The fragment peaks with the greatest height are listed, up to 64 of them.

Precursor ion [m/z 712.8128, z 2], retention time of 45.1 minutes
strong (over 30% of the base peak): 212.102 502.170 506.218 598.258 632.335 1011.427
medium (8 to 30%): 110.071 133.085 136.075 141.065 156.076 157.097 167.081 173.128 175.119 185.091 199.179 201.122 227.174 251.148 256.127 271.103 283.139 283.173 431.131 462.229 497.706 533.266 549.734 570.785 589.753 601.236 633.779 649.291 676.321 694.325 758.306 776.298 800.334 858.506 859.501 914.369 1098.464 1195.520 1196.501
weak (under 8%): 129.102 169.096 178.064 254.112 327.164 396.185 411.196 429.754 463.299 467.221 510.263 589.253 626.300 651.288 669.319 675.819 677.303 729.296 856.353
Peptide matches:
1) ASAPSPNAQVAC[Carbamidomethyl]DH [near certain, 99%]
Mods: carbamidomethylation on C12 | Bonds covered: 12 of 13 | Source protein: E3 ubiquitin/ISG15 ligase TRIM25 (TRIM25, Q14258) | Precursor neutral mass: 1423.611 Da | Order not fixed by the main ion series: A1-S2
Identified fragments:
- imm(H), 110.071
- b2-H2O, 141.065
- y1, 156.076
- int. PS-CO, 157.097
- int. PS-H2O, 167.081
- int. AP, 169.096
- int. PS, 185.091
- b3-H2O, 212.102
- int. SAP, 256.127
- y2, 271.103
- int. PNA, 283.139
- b4, 327.164
- b5-H2O, 396.185
- int. PNAQ, 411.196
- y3, 431.131
- int. PSPNA, 467.221
- y9-NH3++, 497.706
- y4, 502.170
- y9++, 506.218
- int. PNAQV, 510.263
- y10++, 549.734
- y11-H2O++, 589.253
- y11-NH3++, 589.753
- y11++, 598.258
- y5, 601.236
- y12++, 633.779
- y6, 729.296
- y7, 800.334
- y8, 914.369
- y9, 1011.427
- y10, 1098.464
- y11, 1195.520

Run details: The material is from Homo sapiens. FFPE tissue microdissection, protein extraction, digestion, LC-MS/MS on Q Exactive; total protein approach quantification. MS2 fragmentation method: HCD.